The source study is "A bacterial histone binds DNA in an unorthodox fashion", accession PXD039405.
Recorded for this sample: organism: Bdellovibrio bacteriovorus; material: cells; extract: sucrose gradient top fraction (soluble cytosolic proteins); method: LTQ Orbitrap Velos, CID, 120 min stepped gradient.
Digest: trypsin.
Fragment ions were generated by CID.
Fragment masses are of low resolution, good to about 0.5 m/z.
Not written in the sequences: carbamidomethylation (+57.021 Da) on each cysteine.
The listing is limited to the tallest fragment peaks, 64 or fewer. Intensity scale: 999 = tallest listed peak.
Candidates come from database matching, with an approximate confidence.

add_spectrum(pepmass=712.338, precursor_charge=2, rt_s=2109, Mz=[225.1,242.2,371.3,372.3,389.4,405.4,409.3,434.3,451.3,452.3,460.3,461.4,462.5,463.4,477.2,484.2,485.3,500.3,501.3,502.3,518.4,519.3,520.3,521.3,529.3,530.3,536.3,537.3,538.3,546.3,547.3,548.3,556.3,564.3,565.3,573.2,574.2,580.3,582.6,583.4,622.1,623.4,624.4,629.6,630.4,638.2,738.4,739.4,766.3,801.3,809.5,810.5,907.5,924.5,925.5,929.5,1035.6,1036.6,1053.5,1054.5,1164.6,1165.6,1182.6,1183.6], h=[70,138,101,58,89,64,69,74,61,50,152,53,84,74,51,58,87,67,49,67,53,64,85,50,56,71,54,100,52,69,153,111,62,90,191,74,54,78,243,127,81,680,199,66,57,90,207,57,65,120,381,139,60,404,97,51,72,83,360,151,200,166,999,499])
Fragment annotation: 389.4 (y3 +NKK), 460.3 (y4 +A), 623.4 (y5 +Y), 738.4 (y6 +D), 809.5 (y7 +A), 405.4 (y7++), 924.5 (y8 +D), 1053.5 (y9 +E), 1182.6 (y10 +E), 242.2 (b2 +IQ), 500.3 (b4 +EE), 801.3 (b7 +DAD), 907.5 (y8-NH3), 1036.6 (y9-NH3), 1164.6 (y10-H2O), 225.1 (b2-NH3), 371.3 (b3 or y3-H2O), 461.4 (y4 13C), 624.4 (y5 13C), 739.4 (y6 13C), 810.5 (y7 13C), 925.5 (y8 13C), 1054.5 (y9 13C), 1183.6 (y10 13C)
Sequences that fit: {"IQEEDADYANKK": "99%"}
Mods: none
Theoretical neutral mass: 1422.6627 Da
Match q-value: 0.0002
Taxon: Bdellovibrio bacteriovorus
Measured neutral mass: 1422.661 Da
Stretches of unproven order: I1-Q2, N10-K12